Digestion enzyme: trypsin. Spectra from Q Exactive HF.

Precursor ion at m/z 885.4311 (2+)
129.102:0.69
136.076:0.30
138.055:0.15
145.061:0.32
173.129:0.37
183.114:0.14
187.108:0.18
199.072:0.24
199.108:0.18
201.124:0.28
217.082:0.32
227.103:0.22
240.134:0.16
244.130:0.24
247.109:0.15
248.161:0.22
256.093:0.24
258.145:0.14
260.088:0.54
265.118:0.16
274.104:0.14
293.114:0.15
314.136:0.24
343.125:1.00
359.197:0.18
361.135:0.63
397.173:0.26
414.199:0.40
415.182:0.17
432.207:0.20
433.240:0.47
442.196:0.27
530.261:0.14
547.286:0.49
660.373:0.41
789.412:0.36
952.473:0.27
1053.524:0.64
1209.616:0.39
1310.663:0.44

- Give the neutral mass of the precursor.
  1768.848 Da, where the mass equals 2 times (m/z − 1.00728).

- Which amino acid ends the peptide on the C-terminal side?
  That is lysine (K).

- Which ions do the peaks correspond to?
  y2 = 248.161 | y4 = 433.240 | y5 = 547.286 | y6 = 660.373 | y7 = 789.412 | y8 = 952.473 | y9 = 1053.524 | y11 = 1209.616 | y12 = 1310.663 | b2 = 145.061 | b3 = 260.088 | b4 = 361.135 | y1-H2O = 129.102 | y3-NH3 = 359.197 | y5-NH3 = 530.261 | b4-H2O = 343.125 | b5-H2O = 442.196 | int. TV-CO = 173.129 | int. TV-H2O = 183.114 | int. DT-H2O = 199.072 | int. TV = 201.124 | int. DT = 217.082 | int. VTG-H2O = 240.134 | int. TY-H2O = 247.109 | int. GDT-H2O = 256.093 | int. VTG = 258.145 | int. TY = 265.118 | int. GDT = 274.104 | int. YE = 293.114 | int. ELNG = 414.199 | immonium Y = 136.076

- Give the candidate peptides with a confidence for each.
  SGDTVTGVTYELNGQTK
Match confidence: 0.99
Other possibilities: none in contention